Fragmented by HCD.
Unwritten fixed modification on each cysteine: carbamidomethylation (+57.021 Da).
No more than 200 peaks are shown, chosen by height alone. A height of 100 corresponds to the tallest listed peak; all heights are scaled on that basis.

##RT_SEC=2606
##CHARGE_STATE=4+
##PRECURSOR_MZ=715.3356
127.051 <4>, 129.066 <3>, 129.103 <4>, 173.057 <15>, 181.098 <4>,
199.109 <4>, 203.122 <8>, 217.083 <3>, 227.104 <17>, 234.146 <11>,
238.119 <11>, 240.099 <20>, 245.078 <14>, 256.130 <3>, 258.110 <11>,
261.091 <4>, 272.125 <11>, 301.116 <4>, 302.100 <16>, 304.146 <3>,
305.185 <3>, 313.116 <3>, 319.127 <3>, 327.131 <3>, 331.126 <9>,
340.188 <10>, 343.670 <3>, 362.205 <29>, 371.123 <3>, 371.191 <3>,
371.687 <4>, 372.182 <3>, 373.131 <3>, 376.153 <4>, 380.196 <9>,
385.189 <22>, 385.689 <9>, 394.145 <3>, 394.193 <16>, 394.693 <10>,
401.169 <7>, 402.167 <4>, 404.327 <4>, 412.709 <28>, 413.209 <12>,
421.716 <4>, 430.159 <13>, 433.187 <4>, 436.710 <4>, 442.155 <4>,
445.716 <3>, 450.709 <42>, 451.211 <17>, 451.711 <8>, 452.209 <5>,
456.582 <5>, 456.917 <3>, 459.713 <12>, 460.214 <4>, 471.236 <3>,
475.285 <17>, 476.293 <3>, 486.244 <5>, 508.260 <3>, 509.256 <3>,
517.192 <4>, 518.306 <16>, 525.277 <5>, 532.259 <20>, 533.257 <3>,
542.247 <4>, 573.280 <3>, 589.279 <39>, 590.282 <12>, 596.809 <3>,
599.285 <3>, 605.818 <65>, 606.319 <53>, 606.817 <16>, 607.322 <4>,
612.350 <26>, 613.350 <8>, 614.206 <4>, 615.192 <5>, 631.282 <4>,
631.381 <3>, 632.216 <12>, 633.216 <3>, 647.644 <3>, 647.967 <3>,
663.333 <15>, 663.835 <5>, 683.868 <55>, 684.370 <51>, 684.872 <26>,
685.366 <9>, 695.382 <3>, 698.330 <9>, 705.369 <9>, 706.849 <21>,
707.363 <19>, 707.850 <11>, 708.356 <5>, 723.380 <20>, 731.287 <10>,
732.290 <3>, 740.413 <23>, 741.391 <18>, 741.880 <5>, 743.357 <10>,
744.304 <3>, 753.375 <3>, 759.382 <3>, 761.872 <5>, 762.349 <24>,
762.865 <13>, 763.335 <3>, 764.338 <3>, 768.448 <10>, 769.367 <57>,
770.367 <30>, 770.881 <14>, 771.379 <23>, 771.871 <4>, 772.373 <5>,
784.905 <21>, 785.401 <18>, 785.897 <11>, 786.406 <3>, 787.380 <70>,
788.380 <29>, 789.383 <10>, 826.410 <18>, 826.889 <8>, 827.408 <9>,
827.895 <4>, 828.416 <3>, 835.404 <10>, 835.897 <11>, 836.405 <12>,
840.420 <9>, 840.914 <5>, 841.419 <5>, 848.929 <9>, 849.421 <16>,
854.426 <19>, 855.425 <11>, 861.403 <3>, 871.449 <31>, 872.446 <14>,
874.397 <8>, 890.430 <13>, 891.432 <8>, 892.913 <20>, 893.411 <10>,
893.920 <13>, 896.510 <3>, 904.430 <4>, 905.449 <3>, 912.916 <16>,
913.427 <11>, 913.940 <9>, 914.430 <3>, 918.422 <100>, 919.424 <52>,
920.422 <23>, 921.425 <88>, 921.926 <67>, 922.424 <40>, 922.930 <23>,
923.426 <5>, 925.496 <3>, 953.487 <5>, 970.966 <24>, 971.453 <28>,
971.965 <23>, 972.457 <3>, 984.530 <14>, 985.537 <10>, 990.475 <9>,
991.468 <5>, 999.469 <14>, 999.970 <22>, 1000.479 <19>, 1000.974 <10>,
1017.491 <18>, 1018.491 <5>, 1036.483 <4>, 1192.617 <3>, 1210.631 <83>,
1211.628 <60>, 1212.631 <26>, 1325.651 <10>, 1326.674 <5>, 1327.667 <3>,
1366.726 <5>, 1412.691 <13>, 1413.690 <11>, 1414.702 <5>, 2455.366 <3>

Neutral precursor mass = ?
In daltons, 2857.313, from (m/z − 1.00728) × 4.

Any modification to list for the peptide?
Reportable modification: yes; oxidation on M2.

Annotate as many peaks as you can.
y2 +SK at 234.146, y3 +A at 305.185, y4 +G at 362.205, y5 +L at 475.285, y6 +H at 612.350, y7 +Q at 740.413, y8 +M at 871.449, y9 +L at 984.530, y11 +PE at 1210.631, y11^2 at 605.818, y12 +D at 1325.651, y12^2 at 663.333, y13 +S at 1412.691, y13^2 at 706.849, y14^2 +Q at 770.881, y15^2 +E at 835.404, y16^2 +D at 892.913, y17^2 +G at 921.425, y18^2 +V at 970.966, y18^3 at 647.644, y19^2 +M at 1036.483, b2 +RM[+15.9949] at 304.146, b3 +E at 433.187, b4 +V at 532.259, b5 +G at 589.279, b6^2 +P at 343.670, b7 +T at 787.380, b7^2 at 394.193, b8 +M at 918.422, b8^2 at 459.713, b9 +V at 1017.491, y1-18 at 129.103, y7-17 at 723.380, y8-17 at 854.426, y11-18 at 1192.617, y11-18^2 at 596.809, y13-17^2 at 698.330, y14-18^2 at 761.872, y15-17^2 at 826.889, y17-17^2 at 912.916, b5-64 at 525.277, b7-18 at 769.367, b7-18^2 at 385.189, b8-18^2 at 450.709, b9-64 at 953.487, a7 at 759.382, a8 at 890.430, internal GA at 129.066, internal GD at 173.057, internal PT-18 at 181.098, internal PT at 199.109, internal DE-28 at 217.083, internal PE at 227.104, internal GPT-18 at 238.119, internal EQ-18 at 240.099, internal DE at 245.078, internal GPT at 256.130, internal EQ at 258.110, internal VGD at 272.125, internal GDE at 302.100, internal QSD-18 at 313.116, internal QSD at 331.126, internal PEL at 340.188, internal M[+15.9949]EV at 376.153, internal VGDE at 401.169, internal GDEQ at 430.159, internal PELMQ at 599.285, b7-18^2 iso1 at 385.689, b7^2 iso1 at 394.693, b8-18^2 iso1 at 451.211, b8-18^2 iso2 at 451.711, b8-18^2 iso3 at 452.209, b8^2 iso1 at 460.214, y5 iso1 at 476.293, b4 iso1 at 533.257, b5 iso1 at 590.282, y11^2 iso1 at 606.319, y11^2 iso2 at 606.817, y11^2 iso3 at 607.322, y6 iso1 at 613.350, y12^2 iso1 at 663.835, b7-18 iso1 at 770.367, y14^2 iso1 at 771.379, b7 iso1 at 788.380, b7 iso2 at 789.383, y8-17 iso1 at 855.425, y8 iso1 at 872.446, a8 iso1 at 891.432, y16^2 iso1 at 893.411, y16^2 iso2 at 893.920, b8 iso1 at 919.424, b8 iso2 at 920.422, y17^2 iso1 at 921.926, y17^2 iso2 at 922.424, y17^2 iso3 at 922.930, y9 iso1 at 985.537, b9 iso1 at 1018.491, y11 iso1 at 1211.628, y11 iso2 at 1212.631, y13 iso1 at 1413.690, y13 iso2 at 1414.702

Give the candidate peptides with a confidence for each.
1) RM[+15.9949]EVGPTMVGDEQSDPELMQHLGASK (very high, 99%)